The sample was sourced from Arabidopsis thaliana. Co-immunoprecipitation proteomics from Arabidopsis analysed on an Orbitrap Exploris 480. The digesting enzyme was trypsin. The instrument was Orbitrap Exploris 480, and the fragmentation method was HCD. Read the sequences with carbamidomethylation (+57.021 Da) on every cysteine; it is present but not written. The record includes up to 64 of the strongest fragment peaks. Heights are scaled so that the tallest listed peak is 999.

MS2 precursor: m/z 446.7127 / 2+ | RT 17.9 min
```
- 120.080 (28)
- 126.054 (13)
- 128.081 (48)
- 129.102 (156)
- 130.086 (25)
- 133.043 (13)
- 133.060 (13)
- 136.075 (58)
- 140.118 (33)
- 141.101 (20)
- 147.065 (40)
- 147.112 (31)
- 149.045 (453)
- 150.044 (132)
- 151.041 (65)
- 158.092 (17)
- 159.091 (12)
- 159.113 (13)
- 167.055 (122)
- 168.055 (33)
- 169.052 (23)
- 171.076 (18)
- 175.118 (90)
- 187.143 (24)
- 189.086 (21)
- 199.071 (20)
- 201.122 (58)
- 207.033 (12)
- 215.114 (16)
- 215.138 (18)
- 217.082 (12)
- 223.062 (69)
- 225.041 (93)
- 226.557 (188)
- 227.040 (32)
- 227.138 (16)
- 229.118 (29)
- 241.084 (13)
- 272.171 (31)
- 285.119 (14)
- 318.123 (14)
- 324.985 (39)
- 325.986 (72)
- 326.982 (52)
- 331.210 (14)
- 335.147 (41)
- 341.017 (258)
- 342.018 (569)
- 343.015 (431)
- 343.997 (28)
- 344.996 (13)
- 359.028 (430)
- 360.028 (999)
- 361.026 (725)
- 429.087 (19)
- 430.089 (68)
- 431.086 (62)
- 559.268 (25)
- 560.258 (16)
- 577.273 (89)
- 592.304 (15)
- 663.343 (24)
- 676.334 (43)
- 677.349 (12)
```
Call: ESVELCR
Confidence: fairly confident, 90%
Elemental formula: C35H61N11O14S
Theoretical neutral mass: 891.4120 Da
Matched intensity: 6%
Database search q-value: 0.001
Order taken from the database: E1-S2, E4-L5
Interpreted peaks: 133.043 [C(cam) immonium]; 158.092 [y1-17]; 175.118 [y1]; 189.086 [a2]; 199.071 [b2-18]; 217.082 [b2]; 318.123 [y2-17]; 335.147 [y2]; 559.268 [y4-18]; 560.258 [y4-17]; 577.273 [y4]; 676.334 [y5]